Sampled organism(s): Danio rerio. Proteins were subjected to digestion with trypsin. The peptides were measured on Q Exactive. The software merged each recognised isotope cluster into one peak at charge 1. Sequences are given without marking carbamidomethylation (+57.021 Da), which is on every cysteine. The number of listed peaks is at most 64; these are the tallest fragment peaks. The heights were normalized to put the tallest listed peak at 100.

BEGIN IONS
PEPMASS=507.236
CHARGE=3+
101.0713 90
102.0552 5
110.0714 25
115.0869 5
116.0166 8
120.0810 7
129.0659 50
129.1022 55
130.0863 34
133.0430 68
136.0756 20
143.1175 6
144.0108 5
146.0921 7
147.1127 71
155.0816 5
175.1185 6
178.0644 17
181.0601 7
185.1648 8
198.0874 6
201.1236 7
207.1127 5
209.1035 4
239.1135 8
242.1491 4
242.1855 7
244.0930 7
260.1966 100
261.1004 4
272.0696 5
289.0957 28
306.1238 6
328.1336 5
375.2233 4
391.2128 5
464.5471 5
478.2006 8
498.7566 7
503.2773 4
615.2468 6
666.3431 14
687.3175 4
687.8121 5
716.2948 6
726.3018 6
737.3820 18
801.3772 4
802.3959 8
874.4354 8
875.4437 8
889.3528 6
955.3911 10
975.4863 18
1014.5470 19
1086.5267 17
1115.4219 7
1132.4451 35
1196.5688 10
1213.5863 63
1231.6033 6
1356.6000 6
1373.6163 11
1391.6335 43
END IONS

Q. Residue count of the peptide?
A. The peptide has 13 residues.

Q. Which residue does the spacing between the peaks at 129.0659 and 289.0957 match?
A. Measured gap 160.0298 versus residue mass 160.0306: a match to cysteine (C) with carbamidomethylation.

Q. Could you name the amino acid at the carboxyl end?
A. K, lysine.

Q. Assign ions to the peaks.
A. y2 260.1966, a2 101.0713, y1 147.1127, immonium C(cam) 133.0430, y10-H2O 1213.5863, y1-H2O 129.1022, b2 129.0659, y11 1391.6335, y1-NH3 130.0863, b3 289.0957, immonium H 110.0714, immonium Y 136.0756, y6 737.3820, y8 975.4863, y9-NH3 1086.5267, y5 666.3431, y7 isotope 875.4437, y7 874.4354, TH internal 239.1135, QD internal 244.0930, y2-H2O 242.1855, y10 1231.6033, y11-NH3++ 687.8121, y11+++ 464.5471, y11-H2O++ 687.3175, a3 261.1004, HA internal 209.1035, y4 503.2773, y3 375.2233

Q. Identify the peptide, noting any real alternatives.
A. GACQQTHAYQDIK
Match confidence: 99%
Runners-up: none found